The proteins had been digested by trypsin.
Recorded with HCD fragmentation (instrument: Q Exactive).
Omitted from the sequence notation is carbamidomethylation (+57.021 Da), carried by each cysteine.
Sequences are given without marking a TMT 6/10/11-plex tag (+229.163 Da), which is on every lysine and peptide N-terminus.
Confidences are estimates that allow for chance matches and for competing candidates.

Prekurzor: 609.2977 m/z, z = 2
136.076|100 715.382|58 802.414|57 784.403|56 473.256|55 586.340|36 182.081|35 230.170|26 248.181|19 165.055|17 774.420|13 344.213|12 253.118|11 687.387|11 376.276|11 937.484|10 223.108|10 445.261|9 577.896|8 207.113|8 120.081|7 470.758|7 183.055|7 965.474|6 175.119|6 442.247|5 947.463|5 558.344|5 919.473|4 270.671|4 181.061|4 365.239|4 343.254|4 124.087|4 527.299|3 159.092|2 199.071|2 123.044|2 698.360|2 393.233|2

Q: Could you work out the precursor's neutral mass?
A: That works out to 1216.581 Da: (m/z − 1.00728) × 2.

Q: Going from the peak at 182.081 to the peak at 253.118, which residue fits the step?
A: A residue mass of 71.037, that of alanine (A), matches the observed gap of 71.037.

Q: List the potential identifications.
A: NELESYAY [0.99]

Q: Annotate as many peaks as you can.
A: y1 = 182.081 | y2 = 253.118 | b1 = 344.213 | b2 = 473.256 | b3 = 586.340 | b4 = 715.382 | b5 = 802.414 | b6 = 965.474 | b4-NH3 = 698.360 | b5-H2O = 784.403 | b6-H2O = 947.463 | a2 = 445.261 | a3 = 558.344 | a4 = 687.387 | a5 = 774.420 | a6 = 937.484 | Imm-Y = 136.076 | whole tag = 230.170